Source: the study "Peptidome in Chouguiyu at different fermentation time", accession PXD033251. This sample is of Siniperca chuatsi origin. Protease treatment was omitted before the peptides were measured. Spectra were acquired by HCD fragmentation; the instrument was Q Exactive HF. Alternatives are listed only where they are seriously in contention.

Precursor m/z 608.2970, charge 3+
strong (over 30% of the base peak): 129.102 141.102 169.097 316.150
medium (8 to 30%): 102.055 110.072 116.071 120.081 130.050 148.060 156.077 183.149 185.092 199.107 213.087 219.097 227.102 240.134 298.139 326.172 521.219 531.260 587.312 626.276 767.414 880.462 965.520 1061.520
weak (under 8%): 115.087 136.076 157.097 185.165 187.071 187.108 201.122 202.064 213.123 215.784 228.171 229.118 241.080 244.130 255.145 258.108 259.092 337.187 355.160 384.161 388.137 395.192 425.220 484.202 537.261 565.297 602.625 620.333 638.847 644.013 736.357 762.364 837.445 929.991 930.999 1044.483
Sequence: KVEEEFPDLSKHNNH
Confidence: 99%
Formula: C79H119N23O27; Calculated mass: 1821.8646 Da; Precursor mass error: +2.5 ppm; Share of listed intensity explained: 19%; Backbone bonds with an ion: 7 of 14; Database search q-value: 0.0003; Protein match: creatine kinase (C7ASM1); Residues: 15-29
Ions assigned: 102.055 (E immonium), 110.072 (H immonium), 120.081 (F immonium), 156.077 (y1), 228.171 (b2), 384.161 (y3), 425.220 (y7^2+), 521.219 (y4), 531.260 (y9^2+), 602.625 (parent-NH3^3+), 736.357 (y6), 762.364 (b6), 1044.483 (y9-NH3), 1061.520 (y9)